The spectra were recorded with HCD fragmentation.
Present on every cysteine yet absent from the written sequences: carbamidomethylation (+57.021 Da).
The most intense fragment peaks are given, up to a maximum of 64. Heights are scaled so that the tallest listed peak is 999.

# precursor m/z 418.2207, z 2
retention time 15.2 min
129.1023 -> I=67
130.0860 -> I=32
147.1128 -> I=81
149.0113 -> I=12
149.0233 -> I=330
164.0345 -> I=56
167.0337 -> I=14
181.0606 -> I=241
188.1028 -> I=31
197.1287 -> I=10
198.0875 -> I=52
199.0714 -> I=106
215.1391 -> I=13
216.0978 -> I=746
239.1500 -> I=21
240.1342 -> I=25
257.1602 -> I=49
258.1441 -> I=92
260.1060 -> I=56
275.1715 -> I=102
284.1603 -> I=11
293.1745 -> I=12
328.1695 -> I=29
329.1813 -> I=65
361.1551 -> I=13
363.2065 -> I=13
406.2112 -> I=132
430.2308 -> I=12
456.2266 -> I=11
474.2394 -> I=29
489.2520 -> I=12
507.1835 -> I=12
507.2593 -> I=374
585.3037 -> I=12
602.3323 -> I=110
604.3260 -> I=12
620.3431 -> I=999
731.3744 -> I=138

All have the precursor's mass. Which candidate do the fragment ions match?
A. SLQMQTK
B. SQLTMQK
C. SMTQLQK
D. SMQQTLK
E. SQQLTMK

SQLTMQK, option B. Per candidate, the matched b and y ions number 3 for A, 8 for B, 2 for C, 1 for D and 3 for E.

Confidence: 0.99
Assigned peaks:
| m/z | ion |
|---|---|
| 129.1023 | y1-18 |
| 130.0860 | y1-17 |
| 147.1128 | y1 |
| 188.1028 | a2 |
| 197.1287 | LT-18 internal |
| 198.0875 | b2-18 |
| 199.0714 | b2-17 |
| 215.1391 | LT internal |
| 216.0978 | b2 |
| 257.1602 | y2-18 |
| 258.1441 | y2-17 |
| 260.1060 | MQ internal |
| 275.1715 | y2 |
| 329.1813 | b3 |
| 361.1551 | TMQ internal |
| 406.2112 | y3 |
| 430.2308 | b4 |
| 474.2394 | QLTM internal |
| 489.2520 | y4-18 |
| 507.2593 | y4 |
| 602.3323 | y5-18 |
| 620.3431 | y5 |
| 731.3744 | y6-17 |